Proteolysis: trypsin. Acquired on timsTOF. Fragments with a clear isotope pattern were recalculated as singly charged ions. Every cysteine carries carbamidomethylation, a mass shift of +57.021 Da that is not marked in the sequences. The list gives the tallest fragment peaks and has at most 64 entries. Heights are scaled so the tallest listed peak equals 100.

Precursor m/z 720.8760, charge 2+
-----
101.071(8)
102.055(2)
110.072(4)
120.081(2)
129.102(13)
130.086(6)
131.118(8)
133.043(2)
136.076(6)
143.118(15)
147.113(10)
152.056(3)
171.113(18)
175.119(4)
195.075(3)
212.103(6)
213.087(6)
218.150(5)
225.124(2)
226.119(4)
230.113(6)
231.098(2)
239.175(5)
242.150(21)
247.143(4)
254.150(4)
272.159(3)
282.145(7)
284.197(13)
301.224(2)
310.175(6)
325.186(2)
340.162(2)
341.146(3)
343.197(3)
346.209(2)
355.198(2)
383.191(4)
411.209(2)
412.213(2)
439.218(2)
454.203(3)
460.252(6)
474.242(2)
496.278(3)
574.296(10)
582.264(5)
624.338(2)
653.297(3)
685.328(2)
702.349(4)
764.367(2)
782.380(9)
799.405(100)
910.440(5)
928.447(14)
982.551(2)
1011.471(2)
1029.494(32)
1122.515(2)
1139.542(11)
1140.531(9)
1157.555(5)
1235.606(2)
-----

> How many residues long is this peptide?
Its length is 13 residues.

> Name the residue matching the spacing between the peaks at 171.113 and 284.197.
The step is 113.084; leucine or isoleucine (L/I) has residue mass 113.084 and matches it.

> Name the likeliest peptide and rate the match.
* GLLQTEPQNNQAK | confident, 99%

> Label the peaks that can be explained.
[(147.113, "y1"), (218.150, "y2"), (346.209, "y3"), (460.252, "y4"), (574.296, "y5"), (702.349, "y6"), (799.405, "y7"), (928.447, "y8"), (1029.494, "y9"), (1157.555, "y10"), (171.113, "b2"), (284.197, "b3"), (129.102, "y1-H2O"), (130.086, "y1-NH3"), (685.328, "y6-NH3"), (782.380, "y7-NH3"), (910.440, "y8-H2O"), (1139.542, "y10-H2O"), (1140.531, "y10-NH3"), (496.278, "b5-NH3"), (624.338, "b6-H2O"), (143.118, "a2"), (212.103, "int QT-H2O"), (213.087, "int TE-H2O"), (226.119, "int PQ"), (230.113, "int QT"), (231.098, "int TE"), (242.150, "int LQ"), (325.186, "int LQT-H2O"), (340.162, "int PQN"), (343.197, "int LQT"), (454.203, "int PQNN"), (582.264, "int PQNNQ"), (653.297, "int PQNNQA"), (101.071, "imm. Q"), (102.055, "imm. E")]

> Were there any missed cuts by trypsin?
None were missed.

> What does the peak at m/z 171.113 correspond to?
Assignment for m/z 171.113: b2, i.e. the first 2 residues (GL), charge 1+.

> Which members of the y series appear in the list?
y1, y2, y3, y4, y5, y6, y7, y8, y9 and y10.